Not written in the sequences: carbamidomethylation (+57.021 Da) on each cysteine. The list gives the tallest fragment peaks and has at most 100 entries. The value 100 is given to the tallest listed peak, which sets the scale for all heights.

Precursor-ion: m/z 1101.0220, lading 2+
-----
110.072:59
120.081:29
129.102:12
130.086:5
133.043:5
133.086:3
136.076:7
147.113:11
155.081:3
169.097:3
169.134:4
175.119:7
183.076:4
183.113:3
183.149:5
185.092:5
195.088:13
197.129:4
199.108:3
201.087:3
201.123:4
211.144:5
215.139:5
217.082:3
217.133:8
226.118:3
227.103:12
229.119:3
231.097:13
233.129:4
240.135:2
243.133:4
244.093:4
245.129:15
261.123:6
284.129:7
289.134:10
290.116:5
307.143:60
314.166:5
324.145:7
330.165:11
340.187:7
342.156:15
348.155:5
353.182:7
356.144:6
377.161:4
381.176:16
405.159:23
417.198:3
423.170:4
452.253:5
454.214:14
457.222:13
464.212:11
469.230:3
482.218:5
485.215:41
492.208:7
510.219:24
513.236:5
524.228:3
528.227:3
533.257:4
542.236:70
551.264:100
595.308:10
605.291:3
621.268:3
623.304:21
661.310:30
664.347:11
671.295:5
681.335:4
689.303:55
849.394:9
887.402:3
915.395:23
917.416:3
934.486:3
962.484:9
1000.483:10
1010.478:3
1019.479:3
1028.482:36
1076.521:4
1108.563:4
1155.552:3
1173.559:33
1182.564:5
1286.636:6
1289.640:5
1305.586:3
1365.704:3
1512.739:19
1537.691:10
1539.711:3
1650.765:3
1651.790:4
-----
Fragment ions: [(147.11, "y1 +K"), (307.14, "y2 +C"), (454.21, "y3 +F"), (551.26, "y4 +P"), (664.35, "y5 +I"), (1019.48, "y8 +PEE"), (1173.56, "y10 +PG"), (1286.64, "y11 +L"), (1512.74, "y13 +PE"), (201.09, "b2 +(+42.01)-SA"), (348.16, "b3 +F"), (485.22, "b4 +H"), (542.24, "b5 +G"), (689.30, "b6 +F"), (915.40, "b8 +PE"), (1028.48, "b9 +L"), (1182.56, "b11 +PG"), (1537.69, "b14 +PEE"), (1650.77, "b15 +I"), (129.10, "y1-H2O"), (130.09, "y1-NH3"), (289.13, "y2-H2O"), (290.12, "y2-NH3"), (533.26, "y4-H2O"), (1155.55, "y10-H2O"), (183.08, "b2-H2O"), (524.23, "b5-H2O"), (671.30, "b6-H2O"), (1010.48, "b9-H2O"), (457.22, "a4"), (661.31, "a6"), (887.40, "a8"), (1000.48, "a9"), (155.08, "internal-PG"), (183.15, "internal-LP-CO"), (195.09, "internal-HG"), (199.11, "internal-PE-CO"), (211.14, "internal-LP"), (215.14, "internal-EL-CO"), (217.13, "internal-FP-CO"), (227.10, "internal-PE"), (243.13, "internal-EL"), (245.13, "internal-FP"), (340.19, "internal-PEL"), (342.16, "internal-FHG"), (356.14, "internal-PEE"), (381.18, "internal-PGPE"), (405.16, "internal-PFC"), (469.23, "internal-PEEI"), (510.22, "internal-PGPEE"), (623.30, "internal-PGPEEI"), (110.07, "Imm-H"), (120.08, "Imm-F"), (133.04, "Imm-C(cam)")]
Peptide: (+42.01)-SAFHGFPELPGPEEIPFCK
Certainty: confident
Modified residues: acetylation on the N-terminus; Chemical formula: C103H145N23O29S; Theoretical neutral mass: 2200.0299 Da; Mass error: -0.2 ppm; Intensity explained: 80%; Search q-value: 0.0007; Observed mass: 2200.029 Da; Order not fixed by the main ion series: S1-A2, P7-E8, P10-G11, P12-E14

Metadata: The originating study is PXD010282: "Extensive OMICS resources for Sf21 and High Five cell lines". Species in the dataset: Spodoptera frugiperda and Trichoplusia ni. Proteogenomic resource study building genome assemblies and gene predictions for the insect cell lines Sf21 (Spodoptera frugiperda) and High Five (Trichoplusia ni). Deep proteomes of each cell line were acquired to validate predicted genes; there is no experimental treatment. Experimental condition: strain: Sf21; material: cells; extract: tryptic peptides, high pH reversed-phase prefractionated; method: MaxQuant Andromeda peak list, HCD FTMS. For digestion, trypsin was used. The software merged each recognised isotope cluster into one peak at charge 1.